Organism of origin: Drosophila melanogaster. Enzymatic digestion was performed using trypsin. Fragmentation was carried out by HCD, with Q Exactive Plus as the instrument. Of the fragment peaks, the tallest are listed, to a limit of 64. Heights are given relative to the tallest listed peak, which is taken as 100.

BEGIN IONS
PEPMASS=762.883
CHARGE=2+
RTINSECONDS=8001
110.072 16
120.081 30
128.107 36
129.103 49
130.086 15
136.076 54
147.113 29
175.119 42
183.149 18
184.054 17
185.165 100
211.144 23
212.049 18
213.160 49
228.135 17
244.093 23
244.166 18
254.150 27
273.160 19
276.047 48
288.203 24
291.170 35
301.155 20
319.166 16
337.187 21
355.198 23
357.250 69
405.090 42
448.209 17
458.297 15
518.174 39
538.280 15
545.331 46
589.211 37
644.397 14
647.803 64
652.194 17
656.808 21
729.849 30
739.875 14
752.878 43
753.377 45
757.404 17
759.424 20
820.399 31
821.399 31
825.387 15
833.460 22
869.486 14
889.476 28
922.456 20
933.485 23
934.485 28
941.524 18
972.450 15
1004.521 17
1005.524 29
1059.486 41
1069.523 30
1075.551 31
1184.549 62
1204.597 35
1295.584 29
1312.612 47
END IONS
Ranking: {"IVQDFM(diox)DVSTPLK": "90%"}
Monoisotopic mass: 1523.7541 Da | Share of listed intensity explained: 37% | Cleavages seen: 10 of 12 | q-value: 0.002 | Source protein: Vinculin (Vinc, O46037) | Residues: 480-492 | Precursor neutral mass: 1523.751 Da | Order taken from the database: I1-V2, P11-L12
Peak assignments:
- 147.113: y1
- 357.250: y3
- 458.297: y4
- 545.331: y5
- 644.397: y6
- 759.424: y7
- 922.456: y8
- 1069.523: y9
- 1184.549: y10
- 1312.612: y11
- 656.808: y11(2+)
- 213.160: b2
- 129.103: y1-H2O
- 130.086: y1-NH3
- 1295.584: y11-NH3
- 647.803: y11-H2O(2+)
- 185.165: a2
- 120.081: immonium F